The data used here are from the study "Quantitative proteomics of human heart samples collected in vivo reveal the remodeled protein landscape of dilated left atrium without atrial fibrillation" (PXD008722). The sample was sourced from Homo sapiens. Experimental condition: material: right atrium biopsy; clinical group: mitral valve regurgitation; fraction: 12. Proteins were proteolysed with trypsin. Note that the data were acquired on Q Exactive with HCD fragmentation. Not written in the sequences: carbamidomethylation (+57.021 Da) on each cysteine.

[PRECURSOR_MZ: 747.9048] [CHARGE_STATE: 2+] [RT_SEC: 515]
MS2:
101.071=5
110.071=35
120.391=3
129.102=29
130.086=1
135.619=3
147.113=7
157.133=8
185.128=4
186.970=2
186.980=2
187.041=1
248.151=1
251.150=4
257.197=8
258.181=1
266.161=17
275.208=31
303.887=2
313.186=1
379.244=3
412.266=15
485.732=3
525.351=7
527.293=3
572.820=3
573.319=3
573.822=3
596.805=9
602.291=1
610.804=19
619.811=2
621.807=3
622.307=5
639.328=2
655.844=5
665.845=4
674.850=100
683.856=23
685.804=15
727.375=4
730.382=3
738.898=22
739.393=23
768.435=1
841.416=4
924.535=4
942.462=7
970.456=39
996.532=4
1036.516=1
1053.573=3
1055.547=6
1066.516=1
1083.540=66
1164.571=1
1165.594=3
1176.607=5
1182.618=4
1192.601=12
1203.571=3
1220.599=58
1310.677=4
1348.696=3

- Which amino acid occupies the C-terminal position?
  Lysine [K].

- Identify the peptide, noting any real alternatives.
  ALQEERNELHKK, near certain, 99%

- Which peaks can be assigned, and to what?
  101.071 Imm-Q, 110.071 Imm-H, 129.102 y1-H2O, 130.086 y1-NH3, 147.113 y1, 157.133 a2, 185.128 b2, 251.150 internal LH, 257.197 y2-H2O, 258.181 y2-NH3, 266.161 internal HK, 275.208 y2, 313.186 b3, 379.244 internal LHK, 412.266 y3, 485.732 b8 2+, 525.351 y4, 527.293 y8 2+, 602.291 b10-NH3 2+, 610.804 b10 2+, 655.844 y10 2+, 665.845 b11-H2O 2+, 674.850 b11 2+, 727.375 b6, 738.898 parent-H2O 2+, 739.393 parent-NH3 2+, 768.435 y6, 841.416 b7, 924.535 y7, 942.462 a8, 970.456 b8, 1053.573 y8, 1055.547 a9, 1066.516 b9-NH3, 1083.540 b9, 1165.594 y9-NH3, 1182.618 y9, 1192.601 a10, 1203.571 b10-NH3, 1220.599 b10, 1310.677 y10, 1348.696 b11